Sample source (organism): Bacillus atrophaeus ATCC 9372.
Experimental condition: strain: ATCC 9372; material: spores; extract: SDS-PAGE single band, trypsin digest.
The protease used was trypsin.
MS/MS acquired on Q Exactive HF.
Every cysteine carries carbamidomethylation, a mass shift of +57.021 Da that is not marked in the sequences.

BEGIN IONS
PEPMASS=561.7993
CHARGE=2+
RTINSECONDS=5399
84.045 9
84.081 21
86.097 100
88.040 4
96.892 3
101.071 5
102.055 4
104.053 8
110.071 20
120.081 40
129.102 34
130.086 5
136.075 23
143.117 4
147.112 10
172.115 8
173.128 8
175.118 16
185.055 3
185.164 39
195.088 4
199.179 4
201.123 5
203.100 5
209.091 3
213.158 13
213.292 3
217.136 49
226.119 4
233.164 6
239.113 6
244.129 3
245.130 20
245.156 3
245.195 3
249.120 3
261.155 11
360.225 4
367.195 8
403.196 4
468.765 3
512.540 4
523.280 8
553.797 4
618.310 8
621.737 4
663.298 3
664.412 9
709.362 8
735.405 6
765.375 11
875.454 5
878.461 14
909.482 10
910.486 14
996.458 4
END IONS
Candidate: MILFEEVNK
Assignment confidence: secure
PTMs: none | Chemical formula: C51H83N11O15S | Precursor error: +4.4 ppm | Share of listed intensity explained: 55% | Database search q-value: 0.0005 | Source protein: Glutamine ABC transporter (ATP-binding protein) (BATR1942_11430, A0ABM5LZR0) | Order taken from the database: M1-I2
Labelled peaks:
147.112	y1
261.155	y2
360.225	y3
618.310	y5
765.375	y6
878.461	y7
245.130	b2
129.102	y1-H2O
130.086	y1-NH3
244.129	y2-NH3
217.136	a2
84.045	E-H2O immonium
84.081	K-NH3 immonium
86.097	L/I immonium
102.055	E immonium
104.053	M immonium
120.081	F immonium